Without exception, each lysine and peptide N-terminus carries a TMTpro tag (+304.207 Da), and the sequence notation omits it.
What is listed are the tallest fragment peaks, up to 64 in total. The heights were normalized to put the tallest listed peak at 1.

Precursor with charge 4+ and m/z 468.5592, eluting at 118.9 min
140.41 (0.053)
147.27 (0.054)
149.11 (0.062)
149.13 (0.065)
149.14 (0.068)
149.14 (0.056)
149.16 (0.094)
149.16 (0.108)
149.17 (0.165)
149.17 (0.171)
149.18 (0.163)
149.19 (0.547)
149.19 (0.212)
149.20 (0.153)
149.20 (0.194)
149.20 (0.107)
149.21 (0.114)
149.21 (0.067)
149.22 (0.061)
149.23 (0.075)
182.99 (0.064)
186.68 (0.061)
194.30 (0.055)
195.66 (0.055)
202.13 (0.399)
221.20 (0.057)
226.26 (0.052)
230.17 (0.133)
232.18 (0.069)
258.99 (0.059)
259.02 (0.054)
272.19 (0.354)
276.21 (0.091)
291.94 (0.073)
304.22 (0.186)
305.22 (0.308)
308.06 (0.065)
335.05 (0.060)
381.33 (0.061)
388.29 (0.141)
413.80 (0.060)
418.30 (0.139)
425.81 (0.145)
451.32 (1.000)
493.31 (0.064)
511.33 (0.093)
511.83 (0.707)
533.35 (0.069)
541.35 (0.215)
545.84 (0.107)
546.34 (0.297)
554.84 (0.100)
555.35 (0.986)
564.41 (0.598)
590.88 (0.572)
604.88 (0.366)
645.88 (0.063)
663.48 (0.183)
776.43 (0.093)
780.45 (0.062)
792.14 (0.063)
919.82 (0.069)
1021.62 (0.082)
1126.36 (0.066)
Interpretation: LKGDSVVLK
Certainty: almost certain, 99%
Modifications: only the fixed ones | Elemental formula: C67[13C]21H154N14[15N]6O22 | Calculated mass: 1870.2073 Da | Precursor mass error: +0.2 ppm | Explained intensity: 43% | Backbone bonds with an ion: 7 of 8 | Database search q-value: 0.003 | Protein: Immunoglobulin superfamily member 8 (Igsf8, Q8R366) | Position in protein: 103-111 | Protein's organism: Mus musculus | Stretches of unproven order: G3-D4
Peak labels:
140.41 (0.053) ?
147.27 (0.054) ?
149.11 (0.062) ?
149.13 (0.065) ?
149.14 (0.068) ?
149.14 (0.056) ?
149.16 (0.094) ?
149.16 (0.108) ?
149.17 (0.165) ?
149.17 (0.171) ?
149.18 (0.163) ?
149.19 (0.547) ?
149.19 (0.212) ?
149.20 (0.153) ?
149.20 (0.194) ?
149.20 (0.107) ?
149.21 (0.114) ?
149.21 (0.067) ?
149.22 (0.061) ?
149.23 (0.075) ?
182.99 (0.064) ?
186.68 (0.061) ?
194.30 (0.055) ?
195.66 (0.055) ?
202.13 (0.399) ?
221.20 (0.057) ?
226.26 (0.052) ?
230.17 (0.133) ?
232.18 (0.069) ?
258.99 (0.059) ?
259.02 (0.054) ?
272.19 (0.354) ?
276.21 (0.091) ?
291.94 (0.073) ?
304.22 (0.186) ?
305.22 (0.308) tag ion
308.06 (0.065) ?
335.05 (0.060) ?
381.33 (0.061) ?
388.29 (0.141) ?
413.80 (0.060) ?
418.30 (0.139) b1
425.81 (0.145) b2++
451.32 (1.000) y1
493.31 (0.064) ?
511.33 (0.093) ?
511.83 (0.707) b4++
533.35 (0.069) ?
541.35 (0.215) ?
545.84 (0.107) ?
546.34 (0.297) b5-H2O++
554.84 (0.100) ?
555.35 (0.986) b5++
564.41 (0.598) y2
590.88 (0.572) ?
604.88 (0.366) b6++
645.88 (0.063) ?
663.48 (0.183) y3
776.43 (0.093) ?
780.45 (0.062) ?
792.14 (0.063) ?
919.82 (0.069) ?
1021.62 (0.082) y7
1126.36 (0.066) ?

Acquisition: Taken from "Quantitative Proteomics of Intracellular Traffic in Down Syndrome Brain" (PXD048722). Taxon: Mus musculus. Sample details: strain: Ts65Dn x B6C3F1 offspring; material: cerebral cortex synaptic fraction; extract: Triton-insoluble synaptic fraction. Enzyme: trypsin. Measured on Orbitrap Fusion.